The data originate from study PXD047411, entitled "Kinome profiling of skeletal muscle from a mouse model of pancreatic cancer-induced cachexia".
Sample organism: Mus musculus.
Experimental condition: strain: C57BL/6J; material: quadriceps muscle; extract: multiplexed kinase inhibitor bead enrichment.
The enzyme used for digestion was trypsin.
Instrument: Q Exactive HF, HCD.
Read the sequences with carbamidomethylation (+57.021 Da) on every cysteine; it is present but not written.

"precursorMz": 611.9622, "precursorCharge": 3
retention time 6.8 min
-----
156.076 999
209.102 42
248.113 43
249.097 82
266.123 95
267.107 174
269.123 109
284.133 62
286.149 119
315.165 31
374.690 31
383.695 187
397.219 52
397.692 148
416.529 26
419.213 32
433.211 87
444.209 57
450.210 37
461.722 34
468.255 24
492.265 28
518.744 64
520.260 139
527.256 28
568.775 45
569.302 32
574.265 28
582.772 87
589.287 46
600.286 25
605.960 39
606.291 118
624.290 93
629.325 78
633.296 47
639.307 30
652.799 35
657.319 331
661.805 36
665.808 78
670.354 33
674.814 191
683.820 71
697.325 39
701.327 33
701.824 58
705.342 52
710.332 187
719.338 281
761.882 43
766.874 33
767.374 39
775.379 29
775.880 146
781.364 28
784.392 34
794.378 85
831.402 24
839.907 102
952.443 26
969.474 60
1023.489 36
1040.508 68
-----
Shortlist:
* ERPHHHAGNQTTALQH 0.99
Modified residues: none
Mass error: -7.1 ppm
Intensity explained: 80%
Bond coverage: 13 of 15
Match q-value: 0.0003
Protein match: Nebulin (Neb, A0A571BF58)
Protein positions: 5927-5942
Observed mass: 1832.865 Da
Specificity: one end was not made by the enzyme
Matched peaks:
y1: 156.076
b5: 657.319
b13(2+): 719.338
b12-H2O(2+): 674.814
b13-H2O(2+): 710.332
y2-NH3: 267.107
b6(2+): 397.692
b14(2+): 775.880
b4: 520.260
b2: 286.149
precursor-NH3(3+): 606.291
b2-NH3: 269.123
b15(2+): 839.907
y2-H2O: 266.123
b11-H2O(2+): 624.290
b7(2+): 433.211
b10(2+): 582.772
b6: 794.378
a5: 629.325
b12(2+): 683.820
y10: 1040.508
b9(2+): 518.744
y2: 284.133
y9: 969.474
y3: 397.219
b11(2+): 633.296
y11(2+): 589.287
int HA: 209.102
precursor-H2O(3+): 605.960
b14-NH3(2+): 767.374
y10-NH3: 1023.489
b8(2+): 461.722
b14-H2O(2+): 766.874
y6: 670.354
y5: 569.302
b5-H2O: 639.307
a4: 492.265
y9-NH3: 952.443
b15-NH3(2+): 831.402
y4: 468.255